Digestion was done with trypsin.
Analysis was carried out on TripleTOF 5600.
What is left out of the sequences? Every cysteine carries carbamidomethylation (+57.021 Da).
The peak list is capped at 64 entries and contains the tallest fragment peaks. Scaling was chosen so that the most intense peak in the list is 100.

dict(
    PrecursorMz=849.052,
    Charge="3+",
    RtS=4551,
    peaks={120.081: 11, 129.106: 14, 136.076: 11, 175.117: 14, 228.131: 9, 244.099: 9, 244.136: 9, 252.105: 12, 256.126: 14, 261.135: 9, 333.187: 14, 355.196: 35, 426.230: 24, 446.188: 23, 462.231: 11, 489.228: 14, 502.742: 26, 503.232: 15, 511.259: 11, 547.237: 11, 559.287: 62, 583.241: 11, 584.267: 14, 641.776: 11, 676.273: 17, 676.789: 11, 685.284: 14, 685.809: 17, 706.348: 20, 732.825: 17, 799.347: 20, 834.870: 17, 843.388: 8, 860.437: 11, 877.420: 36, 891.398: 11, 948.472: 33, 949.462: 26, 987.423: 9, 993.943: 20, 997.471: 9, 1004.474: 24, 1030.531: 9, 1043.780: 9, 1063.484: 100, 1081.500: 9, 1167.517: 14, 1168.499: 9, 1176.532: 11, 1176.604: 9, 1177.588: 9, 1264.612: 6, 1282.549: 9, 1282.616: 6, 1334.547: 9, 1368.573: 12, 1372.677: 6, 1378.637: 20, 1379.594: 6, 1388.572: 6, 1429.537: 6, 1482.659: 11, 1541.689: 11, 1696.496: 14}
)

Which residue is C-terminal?
Lysine, K.

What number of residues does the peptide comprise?
22 residues long.

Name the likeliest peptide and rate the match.
NHSHATQDLYDSIDAGNFPEWK
P(correct): 0.99

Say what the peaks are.
| m/z | ion |
|---|---|
| 120.08 | Imm-F |
| 136.08 | Imm-Y |
| 252.11 | b2 |
| 333.19 | y2 |
| 446.19 | b8^2 |
| 462.23 | y3 |
| 547.24 | b5 |
| 559.29 | y4 |
| 584.27 | b10^2 |
| 641.78 | b11^2 |
| 676.27 | b12-H2O^2 |
| 676.79 | b12-NH3^2 |
| 685.28 | b12^2 |
| 706.35 | y5 |
| 732.83 | b13-H2O^2 |
| 799.35 | b14^2 |
| 834.87 | b15^2 |
| 843.39 | p-NH3^3 |
| 877.42 | y7 |
| 948.47 | y8 |
| 987.42 | b9-NH3 |
| 993.94 | b18^2 |
| 1004.47 | b9 |
| 1063.48 | y9 |
| 1167.52 | b10 |
| 1282.55 | b11 |
| 1378.64 | y12 |
| 1482.66 | b13 |
| 1541.69 | y13 |

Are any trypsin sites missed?
None were missed.

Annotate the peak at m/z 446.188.
The ion observed at m/z 446.188 is b8^2. It represents the first 8 residues (NHSHATQD), charge 2+.